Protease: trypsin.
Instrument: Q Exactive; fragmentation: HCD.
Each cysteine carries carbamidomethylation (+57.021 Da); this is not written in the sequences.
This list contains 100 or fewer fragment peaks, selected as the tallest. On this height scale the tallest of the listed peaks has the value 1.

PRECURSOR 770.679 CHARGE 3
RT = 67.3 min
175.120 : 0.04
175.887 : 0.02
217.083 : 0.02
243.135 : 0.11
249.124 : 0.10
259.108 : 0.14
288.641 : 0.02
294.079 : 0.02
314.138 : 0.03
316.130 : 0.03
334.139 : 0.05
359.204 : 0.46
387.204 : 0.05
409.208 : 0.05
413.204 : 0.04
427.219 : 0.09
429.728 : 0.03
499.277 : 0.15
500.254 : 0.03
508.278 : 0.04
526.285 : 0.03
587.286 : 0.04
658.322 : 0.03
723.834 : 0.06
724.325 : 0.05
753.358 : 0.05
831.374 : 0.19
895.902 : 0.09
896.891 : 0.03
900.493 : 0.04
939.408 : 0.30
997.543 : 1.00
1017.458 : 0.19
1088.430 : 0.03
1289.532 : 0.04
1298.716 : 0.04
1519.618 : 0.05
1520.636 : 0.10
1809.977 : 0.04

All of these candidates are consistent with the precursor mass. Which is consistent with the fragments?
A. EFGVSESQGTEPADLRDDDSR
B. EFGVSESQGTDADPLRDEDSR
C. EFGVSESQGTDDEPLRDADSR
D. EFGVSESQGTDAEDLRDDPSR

Choice D (EFGVSESQGTDAEDLRDDPSR). How many b and y ions match? 7 for A, 8 for B, 8 for C and 10 for D.

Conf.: 99%
Annotated peaks: 175.120 (y1+), 359.204 (y3+), 429.728 (y7++), 587.286 (y10++), 723.834 (y13++), 831.374 (y15++), 895.902 (y16++), 939.408 (y17++), 1017.458 (y19++), 334.139 (b3+), 259.108 (b2-H2O+), 316.130 (b3-H2O+), 249.124 (a2+), 217.083 (internal SE)